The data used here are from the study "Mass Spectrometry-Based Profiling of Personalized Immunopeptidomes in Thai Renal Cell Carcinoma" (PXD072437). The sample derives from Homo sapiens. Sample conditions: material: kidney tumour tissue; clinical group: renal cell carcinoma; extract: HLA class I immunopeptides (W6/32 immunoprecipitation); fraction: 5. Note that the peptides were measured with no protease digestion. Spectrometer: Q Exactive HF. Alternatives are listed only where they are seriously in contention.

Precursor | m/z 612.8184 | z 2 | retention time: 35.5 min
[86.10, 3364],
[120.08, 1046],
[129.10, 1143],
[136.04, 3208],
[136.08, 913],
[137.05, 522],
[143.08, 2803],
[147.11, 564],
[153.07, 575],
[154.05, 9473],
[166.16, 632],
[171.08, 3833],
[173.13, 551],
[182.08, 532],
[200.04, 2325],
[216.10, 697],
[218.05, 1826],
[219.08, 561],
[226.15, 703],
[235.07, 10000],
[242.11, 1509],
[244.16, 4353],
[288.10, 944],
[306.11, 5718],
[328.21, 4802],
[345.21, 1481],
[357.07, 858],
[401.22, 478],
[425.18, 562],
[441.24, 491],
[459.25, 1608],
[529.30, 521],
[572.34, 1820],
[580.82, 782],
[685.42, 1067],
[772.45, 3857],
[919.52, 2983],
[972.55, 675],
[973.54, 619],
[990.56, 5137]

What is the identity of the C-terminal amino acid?
Lysine, i.e. K.

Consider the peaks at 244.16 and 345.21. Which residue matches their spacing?
Difference 101.05, in line with threonine (T) (residue mass 101.05).

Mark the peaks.
147.11 y1 +K | 244.16 y2 +P | 345.21 y3 +T | 459.25 y4 +N | 572.34 y5 +L | 685.42 y6 +I | 772.45 y7 +S | 919.52 y8 +F | 990.56 y9 +A | 235.07 b2 +SM(ox) | 306.11 b3 +A | 129.10 y1-H2O | 226.15 y2-H2O | 441.24 y4-H2O | 972.55 y9-H2O | 171.08 b2-CH4SO | 242.11 b3-CH4SO | 288.10 b3-H2O | 580.82 precursor-CH4SO^2 | 216.10 int NT | 219.08 int M(ox)A | 86.10 immonium L/I | 120.08 immonium F | 973.54 y9-H2O isotope

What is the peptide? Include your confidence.
SM(ox)AFSILNTPK [99%]

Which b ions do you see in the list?
b2 and b3.

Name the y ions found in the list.
y1, y2, y3, y4, y5, y6, y7, y8 and y9.

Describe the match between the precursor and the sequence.
From the calculated m/z, 612.8183, an error of +0.2 ppm follows.

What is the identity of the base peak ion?
At m/z 235.07 the ion is b2, which denotes the first 2 residues (SM), charge 1+.